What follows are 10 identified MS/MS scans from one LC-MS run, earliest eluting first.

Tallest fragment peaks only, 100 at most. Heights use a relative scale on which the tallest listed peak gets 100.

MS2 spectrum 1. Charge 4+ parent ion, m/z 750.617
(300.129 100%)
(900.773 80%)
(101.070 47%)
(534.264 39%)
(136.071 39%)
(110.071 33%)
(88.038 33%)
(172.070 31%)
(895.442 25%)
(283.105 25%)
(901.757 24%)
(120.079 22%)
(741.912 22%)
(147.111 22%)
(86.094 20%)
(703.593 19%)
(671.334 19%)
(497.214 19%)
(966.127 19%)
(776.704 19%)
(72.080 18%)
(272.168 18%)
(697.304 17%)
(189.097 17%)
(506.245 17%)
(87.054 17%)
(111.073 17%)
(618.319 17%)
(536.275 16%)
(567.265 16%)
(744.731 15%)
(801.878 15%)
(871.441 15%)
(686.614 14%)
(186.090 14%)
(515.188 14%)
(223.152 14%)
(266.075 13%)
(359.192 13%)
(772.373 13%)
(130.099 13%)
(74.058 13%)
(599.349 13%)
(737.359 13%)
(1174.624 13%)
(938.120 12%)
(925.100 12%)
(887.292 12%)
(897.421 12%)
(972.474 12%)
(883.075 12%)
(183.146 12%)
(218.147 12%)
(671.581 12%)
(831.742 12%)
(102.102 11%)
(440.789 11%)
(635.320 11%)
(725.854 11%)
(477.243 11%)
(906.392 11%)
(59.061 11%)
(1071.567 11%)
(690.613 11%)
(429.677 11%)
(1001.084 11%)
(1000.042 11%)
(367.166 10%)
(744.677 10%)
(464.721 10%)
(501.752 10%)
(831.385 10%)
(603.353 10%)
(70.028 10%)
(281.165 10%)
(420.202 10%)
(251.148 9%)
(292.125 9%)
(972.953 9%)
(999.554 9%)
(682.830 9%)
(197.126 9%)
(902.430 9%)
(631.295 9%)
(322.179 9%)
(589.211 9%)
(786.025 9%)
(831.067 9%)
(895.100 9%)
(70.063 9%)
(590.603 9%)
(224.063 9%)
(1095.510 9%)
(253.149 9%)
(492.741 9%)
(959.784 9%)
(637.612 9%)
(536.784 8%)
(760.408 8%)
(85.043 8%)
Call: NGQPIYHFVGTSTFSEYTVVHTGC(+57.02)VAK 99%
Ions assigned:
- imm. P, 70.063
- imm. V, 72.080
- imm. L/I, 86.094
- a1, 87.054
- imm. Q, 101.070
- imm. H, 110.071
- imm. F, 120.079
- y1, 147.111
- b2, 172.070
- y2, 218.147
- b3-NH3, 283.105
- b3, 300.129
- y4, 477.243
- y5, 534.264
- y10²⁺, 536.275
- y6, 635.320
- y13²⁺, 725.854
- y7, 772.373
- y8, 871.441
- y24³⁺, 900.773
- y18²⁺, 972.474
- y10, 1071.567
- y20²⁺, 1095.510

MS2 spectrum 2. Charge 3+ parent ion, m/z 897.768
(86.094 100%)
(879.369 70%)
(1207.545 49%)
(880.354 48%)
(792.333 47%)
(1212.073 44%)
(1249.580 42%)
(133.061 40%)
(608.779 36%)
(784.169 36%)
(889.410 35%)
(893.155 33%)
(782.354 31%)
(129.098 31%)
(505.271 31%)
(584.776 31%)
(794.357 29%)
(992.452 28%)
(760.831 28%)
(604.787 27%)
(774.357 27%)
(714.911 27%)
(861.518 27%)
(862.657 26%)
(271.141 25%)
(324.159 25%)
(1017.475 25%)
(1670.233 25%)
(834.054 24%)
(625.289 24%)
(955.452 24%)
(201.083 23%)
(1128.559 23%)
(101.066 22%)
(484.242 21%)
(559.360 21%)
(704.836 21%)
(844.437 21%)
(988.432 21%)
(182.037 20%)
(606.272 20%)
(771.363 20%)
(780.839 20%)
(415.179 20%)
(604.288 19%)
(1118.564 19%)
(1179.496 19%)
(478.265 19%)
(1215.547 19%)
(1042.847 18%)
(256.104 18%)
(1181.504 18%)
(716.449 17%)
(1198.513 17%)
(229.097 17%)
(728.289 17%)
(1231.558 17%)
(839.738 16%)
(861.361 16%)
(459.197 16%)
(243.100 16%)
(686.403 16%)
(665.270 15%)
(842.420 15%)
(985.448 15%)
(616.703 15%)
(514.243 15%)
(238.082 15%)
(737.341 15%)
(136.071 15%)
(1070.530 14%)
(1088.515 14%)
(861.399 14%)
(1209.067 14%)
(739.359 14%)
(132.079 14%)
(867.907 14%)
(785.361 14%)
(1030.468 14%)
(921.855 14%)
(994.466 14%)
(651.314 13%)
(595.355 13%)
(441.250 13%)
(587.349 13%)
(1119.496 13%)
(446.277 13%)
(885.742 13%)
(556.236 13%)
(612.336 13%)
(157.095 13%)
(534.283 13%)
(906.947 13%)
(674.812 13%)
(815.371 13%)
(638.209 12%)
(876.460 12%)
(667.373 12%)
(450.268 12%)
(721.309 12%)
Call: GVNPDEAVAYGAAVQGSILSGEGGDETK 90%
Ions assigned:
- imm. L/I, 86.094
- b2, 157.095
- b3, 271.141
- internal DEAV, 415.179
- y6, 606.272
- y13²⁺, 625.289
- b8, 782.354
- y8, 792.333
- y9-H2O, 861.361
- y9, 879.369
- y20²⁺, 955.452
- y10, 992.452
- y11-NH3, 1088.515
- b13-NH3, 1198.513
- b13, 1215.547
- y13-H2O, 1231.558
- y13, 1249.580

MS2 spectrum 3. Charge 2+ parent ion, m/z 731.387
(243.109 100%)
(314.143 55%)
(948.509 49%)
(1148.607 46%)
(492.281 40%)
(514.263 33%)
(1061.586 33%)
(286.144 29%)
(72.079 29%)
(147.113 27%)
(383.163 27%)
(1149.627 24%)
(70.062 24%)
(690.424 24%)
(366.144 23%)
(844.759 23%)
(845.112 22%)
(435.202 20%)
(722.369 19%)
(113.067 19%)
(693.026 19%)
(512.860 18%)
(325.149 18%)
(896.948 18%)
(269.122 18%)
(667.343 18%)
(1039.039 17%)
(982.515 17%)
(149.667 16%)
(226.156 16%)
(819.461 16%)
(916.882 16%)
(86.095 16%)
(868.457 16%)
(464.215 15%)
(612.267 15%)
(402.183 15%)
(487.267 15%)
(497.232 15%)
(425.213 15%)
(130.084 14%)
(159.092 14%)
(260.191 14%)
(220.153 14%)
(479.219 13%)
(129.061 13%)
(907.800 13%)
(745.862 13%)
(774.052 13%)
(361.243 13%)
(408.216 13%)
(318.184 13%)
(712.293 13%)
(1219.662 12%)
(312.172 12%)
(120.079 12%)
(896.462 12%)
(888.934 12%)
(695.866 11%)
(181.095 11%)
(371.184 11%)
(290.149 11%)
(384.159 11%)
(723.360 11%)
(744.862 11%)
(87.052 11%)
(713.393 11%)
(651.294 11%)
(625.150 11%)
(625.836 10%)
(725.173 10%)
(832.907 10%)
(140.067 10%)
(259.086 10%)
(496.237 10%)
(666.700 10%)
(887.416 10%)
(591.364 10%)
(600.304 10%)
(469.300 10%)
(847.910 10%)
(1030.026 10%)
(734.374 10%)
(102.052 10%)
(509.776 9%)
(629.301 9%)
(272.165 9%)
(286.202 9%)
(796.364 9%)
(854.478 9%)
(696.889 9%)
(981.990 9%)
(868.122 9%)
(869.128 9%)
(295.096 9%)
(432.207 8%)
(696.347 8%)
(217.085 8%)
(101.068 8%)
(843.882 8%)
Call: AGNASLEEVVMTLK 99%
Ions assigned:
- imm. V, 72.079
- imm. L/I, 86.095
- y1-NH3, 130.084
- y1, 147.113
- b3, 243.109
- b4, 314.143
- y3, 361.243
- b5-H2O, 383.163
- y4, 492.281
- b6-NH3, 497.232
- b6, 514.263
- y5, 591.364
- y12²⁺, 667.343
- y6, 690.424
- y13²⁺, 695.866
- p-H2O²⁺, 722.369
- y7, 819.461
- y8, 948.509
- y9, 1061.586
- y10, 1148.607
- y11, 1219.662

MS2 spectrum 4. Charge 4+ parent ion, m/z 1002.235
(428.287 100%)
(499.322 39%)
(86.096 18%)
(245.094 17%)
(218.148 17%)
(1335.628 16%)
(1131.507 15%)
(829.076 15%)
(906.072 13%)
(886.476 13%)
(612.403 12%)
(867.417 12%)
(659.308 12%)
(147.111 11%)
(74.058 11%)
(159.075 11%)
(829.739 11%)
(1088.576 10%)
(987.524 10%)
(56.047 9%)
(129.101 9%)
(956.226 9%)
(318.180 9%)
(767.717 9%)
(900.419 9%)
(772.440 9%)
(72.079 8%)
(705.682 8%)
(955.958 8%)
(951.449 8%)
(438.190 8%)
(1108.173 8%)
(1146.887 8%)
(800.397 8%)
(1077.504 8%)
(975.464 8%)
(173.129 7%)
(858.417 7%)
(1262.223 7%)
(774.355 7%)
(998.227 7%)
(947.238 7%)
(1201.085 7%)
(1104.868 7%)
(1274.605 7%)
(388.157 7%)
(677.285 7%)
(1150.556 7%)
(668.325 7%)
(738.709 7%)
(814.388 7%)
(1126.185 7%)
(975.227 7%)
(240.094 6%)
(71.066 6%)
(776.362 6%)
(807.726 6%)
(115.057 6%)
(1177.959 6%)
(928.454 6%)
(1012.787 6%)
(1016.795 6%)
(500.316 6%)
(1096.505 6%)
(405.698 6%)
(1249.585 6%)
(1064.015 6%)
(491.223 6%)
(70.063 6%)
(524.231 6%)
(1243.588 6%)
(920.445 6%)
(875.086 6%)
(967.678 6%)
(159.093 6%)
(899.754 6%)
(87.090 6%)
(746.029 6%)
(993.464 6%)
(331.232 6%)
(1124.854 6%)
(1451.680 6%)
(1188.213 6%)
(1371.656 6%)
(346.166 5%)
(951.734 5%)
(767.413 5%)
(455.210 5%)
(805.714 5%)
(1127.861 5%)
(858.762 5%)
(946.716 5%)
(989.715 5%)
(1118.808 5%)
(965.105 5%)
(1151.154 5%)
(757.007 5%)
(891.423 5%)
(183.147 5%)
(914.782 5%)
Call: DAPM(+15.99)FVVGVNEHEYKPELDIVSNASC(+57.02)TTNC(+57.02)LAPLAK 90%
Ions assigned:
- imm. P, 70.063
- imm. V, 72.079
- imm. L/I, 86.096
- y1-H2O, 129.101
- y1, 147.111
- a2, 159.075
- y2, 218.148
- internal PM(+15.99), 245.094
- y3, 331.232
- y4, 428.287
- internal PELD, 455.210
- y5, 499.322
- y6, 612.403
- y12-H2O²⁺, 659.308
- y12²⁺, 668.325
- b6, 677.285
- y7, 772.440
- b7, 776.362
- b21³⁺, 800.397
- b23³⁺, 867.417
- y8, 886.476
- y9, 987.524
- y29³⁺, 1077.504
- y10, 1088.576
- b20²⁺, 1150.556
- b22²⁺, 1243.588
- y23-NH3²⁺, 1274.605
- y12, 1335.628

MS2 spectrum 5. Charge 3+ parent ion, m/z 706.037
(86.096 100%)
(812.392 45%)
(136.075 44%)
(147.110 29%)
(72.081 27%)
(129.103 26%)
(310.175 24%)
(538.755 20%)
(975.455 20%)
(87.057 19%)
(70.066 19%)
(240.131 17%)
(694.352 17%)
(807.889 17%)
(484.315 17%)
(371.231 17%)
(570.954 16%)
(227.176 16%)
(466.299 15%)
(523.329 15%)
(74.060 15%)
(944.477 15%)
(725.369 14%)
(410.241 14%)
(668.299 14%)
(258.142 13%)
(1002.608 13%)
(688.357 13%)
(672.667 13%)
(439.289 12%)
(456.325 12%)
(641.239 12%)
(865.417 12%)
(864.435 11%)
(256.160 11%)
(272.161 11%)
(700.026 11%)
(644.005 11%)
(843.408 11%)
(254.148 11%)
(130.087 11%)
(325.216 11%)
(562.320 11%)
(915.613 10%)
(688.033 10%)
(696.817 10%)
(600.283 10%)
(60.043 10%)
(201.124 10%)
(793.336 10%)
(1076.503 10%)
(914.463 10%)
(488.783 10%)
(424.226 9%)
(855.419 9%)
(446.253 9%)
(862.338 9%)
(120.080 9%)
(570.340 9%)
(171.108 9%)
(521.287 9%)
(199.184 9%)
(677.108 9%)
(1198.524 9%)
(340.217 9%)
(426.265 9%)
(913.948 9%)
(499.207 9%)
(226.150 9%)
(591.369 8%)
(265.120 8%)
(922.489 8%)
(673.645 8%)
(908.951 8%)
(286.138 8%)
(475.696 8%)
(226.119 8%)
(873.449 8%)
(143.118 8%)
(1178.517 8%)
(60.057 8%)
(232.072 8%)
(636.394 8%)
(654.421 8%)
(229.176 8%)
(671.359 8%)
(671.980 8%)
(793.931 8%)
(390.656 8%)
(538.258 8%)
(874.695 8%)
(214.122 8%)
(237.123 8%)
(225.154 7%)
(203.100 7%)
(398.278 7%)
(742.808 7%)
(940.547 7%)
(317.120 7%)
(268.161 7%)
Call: LGTVIGIDLGTTYSC(+57.02)VGVYK 99%
Ions assigned:
- imm. V, 72.081
- y1²⁺, 74.060
- imm. L/I, 86.096
- y1-H2O, 129.103
- y1-NH3, 130.087
- imm. Y, 136.075
- a2, 143.118
- b3-H2O, 254.148
- b3, 272.161
- internal GID, 286.138
- y2, 310.175
- b4, 371.231
- b5-H2O, 466.299
- b5, 484.315
- b6-H2O, 523.329
- y9²⁺, 538.755
- b7, 654.421
- p-H2O³⁺, 700.026
- y6, 725.369
- y15-H2O²⁺, 807.889
- y7, 812.392
- y16-H2O²⁺, 864.435
- y16²⁺, 873.449
- y17-NH3²⁺, 914.463
- y8, 975.455
- y9, 1076.503

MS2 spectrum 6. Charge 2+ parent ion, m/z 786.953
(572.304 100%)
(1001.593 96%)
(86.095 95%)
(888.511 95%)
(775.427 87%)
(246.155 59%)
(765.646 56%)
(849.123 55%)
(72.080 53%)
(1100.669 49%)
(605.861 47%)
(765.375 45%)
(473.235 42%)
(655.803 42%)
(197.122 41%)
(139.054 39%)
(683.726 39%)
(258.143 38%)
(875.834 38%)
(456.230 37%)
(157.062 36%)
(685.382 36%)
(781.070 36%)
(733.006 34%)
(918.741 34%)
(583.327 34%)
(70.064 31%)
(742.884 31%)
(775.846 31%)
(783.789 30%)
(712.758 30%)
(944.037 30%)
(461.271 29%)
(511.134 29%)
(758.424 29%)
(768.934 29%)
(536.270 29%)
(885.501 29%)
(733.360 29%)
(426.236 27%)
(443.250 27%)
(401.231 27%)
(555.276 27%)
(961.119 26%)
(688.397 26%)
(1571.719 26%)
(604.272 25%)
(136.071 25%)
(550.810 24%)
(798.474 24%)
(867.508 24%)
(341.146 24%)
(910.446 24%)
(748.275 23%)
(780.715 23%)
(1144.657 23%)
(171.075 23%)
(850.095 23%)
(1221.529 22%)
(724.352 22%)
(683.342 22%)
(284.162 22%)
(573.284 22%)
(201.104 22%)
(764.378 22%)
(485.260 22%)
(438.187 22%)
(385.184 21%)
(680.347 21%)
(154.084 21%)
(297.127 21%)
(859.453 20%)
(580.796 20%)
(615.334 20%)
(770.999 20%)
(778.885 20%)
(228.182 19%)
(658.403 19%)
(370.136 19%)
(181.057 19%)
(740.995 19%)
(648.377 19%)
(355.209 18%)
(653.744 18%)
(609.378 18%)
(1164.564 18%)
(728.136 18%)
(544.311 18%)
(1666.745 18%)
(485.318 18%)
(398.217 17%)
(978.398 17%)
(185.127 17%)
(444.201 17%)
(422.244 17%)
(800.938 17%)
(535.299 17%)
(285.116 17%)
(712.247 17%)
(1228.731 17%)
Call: SGLSQVLISTDLLAR 99%
Ions assigned:
- imm. V, 72.080
- imm. L/I, 86.095
- y2, 246.155
- b3, 258.143
- internal TDLL, 443.250
- b5, 473.235
- a6, 544.311
- b6-NH3, 555.276
- b6, 572.304
- y11-H2O²⁺, 605.861
- b7, 685.382
- y6, 688.397
- y7, 775.427
- b8, 798.474
- b9, 885.501
- y8, 888.511
- y9, 1001.593
- y10, 1100.669
- y11, 1228.731

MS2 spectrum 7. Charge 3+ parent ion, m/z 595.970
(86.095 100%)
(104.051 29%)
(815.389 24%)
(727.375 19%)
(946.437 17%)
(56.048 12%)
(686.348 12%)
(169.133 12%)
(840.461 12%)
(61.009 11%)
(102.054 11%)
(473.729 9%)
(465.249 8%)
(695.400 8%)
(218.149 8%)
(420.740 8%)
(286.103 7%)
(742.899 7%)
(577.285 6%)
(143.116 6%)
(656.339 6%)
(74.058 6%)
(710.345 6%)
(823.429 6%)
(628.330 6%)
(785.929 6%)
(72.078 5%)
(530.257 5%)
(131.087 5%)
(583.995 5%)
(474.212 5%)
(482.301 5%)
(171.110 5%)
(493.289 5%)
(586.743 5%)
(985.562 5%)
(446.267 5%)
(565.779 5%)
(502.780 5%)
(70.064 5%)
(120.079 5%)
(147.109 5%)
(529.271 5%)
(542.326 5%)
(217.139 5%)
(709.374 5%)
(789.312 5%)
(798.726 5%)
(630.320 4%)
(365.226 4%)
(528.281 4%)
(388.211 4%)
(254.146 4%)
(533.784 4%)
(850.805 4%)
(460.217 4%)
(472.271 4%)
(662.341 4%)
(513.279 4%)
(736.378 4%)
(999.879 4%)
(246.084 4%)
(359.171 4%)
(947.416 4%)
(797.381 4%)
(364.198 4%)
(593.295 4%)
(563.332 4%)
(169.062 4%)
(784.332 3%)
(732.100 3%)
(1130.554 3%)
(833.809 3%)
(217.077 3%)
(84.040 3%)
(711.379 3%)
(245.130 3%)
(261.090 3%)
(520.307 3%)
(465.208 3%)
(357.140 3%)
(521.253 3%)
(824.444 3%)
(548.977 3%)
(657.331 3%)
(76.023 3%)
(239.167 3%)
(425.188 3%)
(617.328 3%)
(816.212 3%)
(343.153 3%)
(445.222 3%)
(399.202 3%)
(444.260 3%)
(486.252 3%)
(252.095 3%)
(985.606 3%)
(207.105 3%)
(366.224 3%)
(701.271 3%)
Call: MNLTPVALMEGTYFAK 99%
Ions assigned:
- imm. P, 70.064
- imm. V, 72.078
- imm. T, 74.058
- imm. L/I, 86.095
- imm. E, 102.054
- imm. M, 104.051
- imm. F, 120.079
- y2, 218.149
- internal LM, 245.130
- internal ME, 261.090
- b3, 359.171
- y7-H2O²⁺, 399.202
- b4, 460.217
- y8-NH3²⁺, 465.208
- y8²⁺, 473.729
- y9-H2O²⁺, 521.253
- y4, 528.281
- y9²⁺, 530.257
- y10²⁺, 565.779
- b6, 656.339
- y6, 686.348
- b7-H2O, 709.374
- b7-NH3, 710.345
- b7, 727.375
- y7-H2O, 797.381
- y7, 815.389
- b8-NH3, 823.429
- b8, 840.461
- y8, 946.437
- y10, 1130.554

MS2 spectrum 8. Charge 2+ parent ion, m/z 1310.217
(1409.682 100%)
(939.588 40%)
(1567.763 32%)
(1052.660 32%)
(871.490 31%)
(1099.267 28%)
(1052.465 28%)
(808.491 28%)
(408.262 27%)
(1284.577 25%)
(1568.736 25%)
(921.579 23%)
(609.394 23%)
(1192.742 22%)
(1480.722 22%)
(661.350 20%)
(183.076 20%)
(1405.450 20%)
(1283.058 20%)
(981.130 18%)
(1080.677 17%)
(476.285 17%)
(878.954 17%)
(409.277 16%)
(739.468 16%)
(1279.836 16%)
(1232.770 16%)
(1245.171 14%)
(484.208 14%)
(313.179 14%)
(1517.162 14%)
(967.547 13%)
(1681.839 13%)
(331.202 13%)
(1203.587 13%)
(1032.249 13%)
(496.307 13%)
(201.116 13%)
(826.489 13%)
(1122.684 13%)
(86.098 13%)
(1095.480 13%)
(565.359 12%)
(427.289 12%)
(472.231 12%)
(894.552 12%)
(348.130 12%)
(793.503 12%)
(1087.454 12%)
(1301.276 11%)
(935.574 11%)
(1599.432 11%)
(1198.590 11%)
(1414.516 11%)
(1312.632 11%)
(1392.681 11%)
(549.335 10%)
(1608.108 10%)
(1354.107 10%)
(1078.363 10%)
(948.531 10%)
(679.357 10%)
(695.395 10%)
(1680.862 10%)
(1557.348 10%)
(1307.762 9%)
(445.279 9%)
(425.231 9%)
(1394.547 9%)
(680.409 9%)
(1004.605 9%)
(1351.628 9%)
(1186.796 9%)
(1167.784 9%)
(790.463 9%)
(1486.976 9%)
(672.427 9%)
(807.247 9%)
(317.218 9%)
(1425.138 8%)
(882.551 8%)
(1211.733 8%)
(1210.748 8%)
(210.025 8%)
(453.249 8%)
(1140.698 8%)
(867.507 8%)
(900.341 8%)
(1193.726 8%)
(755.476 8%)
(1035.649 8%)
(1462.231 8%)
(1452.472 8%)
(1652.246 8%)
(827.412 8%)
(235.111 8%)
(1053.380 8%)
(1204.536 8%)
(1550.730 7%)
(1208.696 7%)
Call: TVLLSIQALLSAPNPDDPLSENIAK 99%
Ions assigned:
- imm. L/I, 86.098
- b4-H2O, 409.277
- b4, 427.289
- y4, 445.279
- b5-H2O, 496.307
- b6-H2O, 609.394
- y6, 661.350
- b7, 755.476
- b8-H2O, 808.491
- b8, 826.489
- y8, 871.490
- b9-H2O, 921.579
- b9, 939.588
- b10-NH3, 1035.649
- b10, 1052.660
- b11-NH3, 1122.684
- b12-H2O, 1192.742
- b12-NH3, 1193.726
- y11, 1198.590
- b12, 1210.748
- y12, 1312.632
- y13-NH3, 1392.681
- y13, 1409.682
- y14, 1480.722
- y15-NH3, 1550.730
- y15, 1567.763
- y16, 1680.862

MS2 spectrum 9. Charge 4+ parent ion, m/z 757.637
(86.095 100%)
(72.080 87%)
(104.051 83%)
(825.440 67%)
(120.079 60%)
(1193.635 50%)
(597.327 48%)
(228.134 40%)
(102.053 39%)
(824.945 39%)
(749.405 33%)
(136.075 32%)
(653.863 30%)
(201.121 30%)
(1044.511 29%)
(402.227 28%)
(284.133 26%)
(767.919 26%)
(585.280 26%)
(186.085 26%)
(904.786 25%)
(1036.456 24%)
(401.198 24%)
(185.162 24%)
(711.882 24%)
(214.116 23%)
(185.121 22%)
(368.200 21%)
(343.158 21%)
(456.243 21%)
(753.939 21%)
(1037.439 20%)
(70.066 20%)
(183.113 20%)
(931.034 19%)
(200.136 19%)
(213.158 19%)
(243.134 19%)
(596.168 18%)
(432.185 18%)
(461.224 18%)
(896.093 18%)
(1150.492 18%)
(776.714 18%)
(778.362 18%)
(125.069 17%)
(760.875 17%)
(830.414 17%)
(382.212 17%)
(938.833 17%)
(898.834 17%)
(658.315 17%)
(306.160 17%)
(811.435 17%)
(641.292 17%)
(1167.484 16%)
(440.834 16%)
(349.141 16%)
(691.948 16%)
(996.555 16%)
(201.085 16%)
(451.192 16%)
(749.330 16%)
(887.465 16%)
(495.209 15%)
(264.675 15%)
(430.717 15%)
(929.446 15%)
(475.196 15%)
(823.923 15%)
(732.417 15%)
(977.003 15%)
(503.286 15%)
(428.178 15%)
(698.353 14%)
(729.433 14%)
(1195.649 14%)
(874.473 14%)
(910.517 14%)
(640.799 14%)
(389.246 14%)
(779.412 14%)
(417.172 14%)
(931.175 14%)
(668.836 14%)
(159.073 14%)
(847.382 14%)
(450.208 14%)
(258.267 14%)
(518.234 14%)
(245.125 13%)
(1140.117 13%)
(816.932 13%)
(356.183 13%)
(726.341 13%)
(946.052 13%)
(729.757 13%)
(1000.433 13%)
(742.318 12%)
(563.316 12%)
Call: GGAYTGEISAEMLVNLDIPWVIIGHSER 90%
Ions assigned:
- imm. P, 70.066
- imm. V, 72.080
- imm. L/I, 86.095
- imm. M, 104.051
- imm. Y, 136.075
- b3, 186.085
- y5-H2O²⁺, 284.133
- internal NLD, 343.158
- b5-H2O, 432.185
- internal NLDI, 456.243
- y5, 585.280
- y10²⁺, 597.327
- y11²⁺, 653.863
- y6, 698.353
- y13²⁺, 767.919
- y7, 811.435
- y14²⁺, 824.945
- y14²⁺ M+1, 825.440
- y15²⁺, 874.473
- y8, 910.517
- y16²⁺, 931.034
- y17²⁺, 996.555
- b11, 1036.456
- y20²⁺, 1140.117
- b12, 1167.484
- y10, 1193.635

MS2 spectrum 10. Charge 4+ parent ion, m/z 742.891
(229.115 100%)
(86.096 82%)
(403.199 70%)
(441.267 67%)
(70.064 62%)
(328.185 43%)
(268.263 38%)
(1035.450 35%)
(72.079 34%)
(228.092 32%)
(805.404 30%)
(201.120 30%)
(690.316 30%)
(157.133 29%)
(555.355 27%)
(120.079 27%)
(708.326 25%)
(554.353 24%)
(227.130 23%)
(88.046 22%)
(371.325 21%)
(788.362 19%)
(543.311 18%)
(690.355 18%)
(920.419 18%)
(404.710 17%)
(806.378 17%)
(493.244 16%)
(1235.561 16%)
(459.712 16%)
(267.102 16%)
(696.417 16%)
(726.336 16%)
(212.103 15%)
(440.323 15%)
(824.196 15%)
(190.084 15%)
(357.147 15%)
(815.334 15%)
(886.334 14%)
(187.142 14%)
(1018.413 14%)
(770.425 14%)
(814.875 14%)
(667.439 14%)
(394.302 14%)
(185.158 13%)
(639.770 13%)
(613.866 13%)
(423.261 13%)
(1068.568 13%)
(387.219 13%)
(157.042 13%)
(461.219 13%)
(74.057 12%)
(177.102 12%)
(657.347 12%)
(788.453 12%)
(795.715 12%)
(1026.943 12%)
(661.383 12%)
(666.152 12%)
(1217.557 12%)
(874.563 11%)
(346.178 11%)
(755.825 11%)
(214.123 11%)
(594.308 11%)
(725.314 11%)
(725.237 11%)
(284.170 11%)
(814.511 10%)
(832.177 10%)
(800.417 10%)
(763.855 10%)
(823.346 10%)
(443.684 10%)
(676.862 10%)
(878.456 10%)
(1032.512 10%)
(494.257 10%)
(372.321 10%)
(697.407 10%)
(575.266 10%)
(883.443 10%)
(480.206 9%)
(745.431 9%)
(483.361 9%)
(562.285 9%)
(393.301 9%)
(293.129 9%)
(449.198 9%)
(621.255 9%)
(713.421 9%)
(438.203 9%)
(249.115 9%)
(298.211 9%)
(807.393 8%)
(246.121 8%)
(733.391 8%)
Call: DLVLLLFETALLTSGFSLDDPNTFGNR 99%
Ions assigned:
- imm. P, 70.064
- imm. V, 72.079
- imm. L/I, 86.096
- imm. F, 120.079
- a2, 201.120
- internal PN, 212.103
- b2, 229.115
- internal ALL, 298.211
- b3, 328.185
- y3, 346.178
- y7²⁺, 403.199
- b4-H2O, 423.261
- b4, 441.267
- internal FETA, 449.198
- y4, 493.244
- b5, 554.353
- y5, 594.308
- b6, 667.439
- y14²⁺, 763.855
- y7-NH3, 788.362
- y7, 805.404
- b7, 814.511
- y8, 920.419
- y9-NH3, 1018.413
- y9, 1035.450
- y11-H2O, 1217.557
- y11, 1235.561

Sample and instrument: Species sampled: Morus alba. Recorded for this sample: material: suspension culture cells; extract: total protein, phenol extraction, tryptic digest. The digestion used trypsin. MS instrument: 6550 iFunnel Q-TOF LC/MS | fragmentation: CID.